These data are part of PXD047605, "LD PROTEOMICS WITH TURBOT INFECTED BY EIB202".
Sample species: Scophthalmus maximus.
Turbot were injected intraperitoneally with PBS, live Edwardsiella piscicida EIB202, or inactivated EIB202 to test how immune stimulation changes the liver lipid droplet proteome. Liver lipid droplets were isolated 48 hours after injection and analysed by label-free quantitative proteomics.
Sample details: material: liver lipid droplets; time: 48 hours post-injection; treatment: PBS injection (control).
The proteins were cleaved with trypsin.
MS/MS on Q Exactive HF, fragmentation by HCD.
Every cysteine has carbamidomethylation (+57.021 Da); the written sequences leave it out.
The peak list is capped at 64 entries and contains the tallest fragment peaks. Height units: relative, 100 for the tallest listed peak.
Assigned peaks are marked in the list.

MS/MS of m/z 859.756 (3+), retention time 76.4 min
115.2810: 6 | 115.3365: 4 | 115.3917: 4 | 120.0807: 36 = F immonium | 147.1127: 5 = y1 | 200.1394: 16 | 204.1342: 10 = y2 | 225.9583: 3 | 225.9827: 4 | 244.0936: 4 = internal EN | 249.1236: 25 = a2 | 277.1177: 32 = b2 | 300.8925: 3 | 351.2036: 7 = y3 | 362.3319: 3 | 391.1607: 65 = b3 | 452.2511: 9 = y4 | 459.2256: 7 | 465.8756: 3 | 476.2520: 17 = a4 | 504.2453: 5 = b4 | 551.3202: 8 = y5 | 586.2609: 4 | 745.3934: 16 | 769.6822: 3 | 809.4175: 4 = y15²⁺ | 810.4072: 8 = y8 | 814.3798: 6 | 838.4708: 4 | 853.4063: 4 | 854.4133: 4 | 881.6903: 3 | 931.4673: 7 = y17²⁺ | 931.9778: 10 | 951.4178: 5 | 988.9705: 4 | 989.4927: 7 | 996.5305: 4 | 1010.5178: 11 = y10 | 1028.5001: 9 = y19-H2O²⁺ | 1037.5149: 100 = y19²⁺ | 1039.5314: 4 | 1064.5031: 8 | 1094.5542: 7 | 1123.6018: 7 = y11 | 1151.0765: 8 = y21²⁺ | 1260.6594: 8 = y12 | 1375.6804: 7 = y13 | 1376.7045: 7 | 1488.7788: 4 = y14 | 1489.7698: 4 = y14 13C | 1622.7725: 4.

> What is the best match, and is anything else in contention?
FENIPDMLELDHLTVSGDVTFGK [0.99]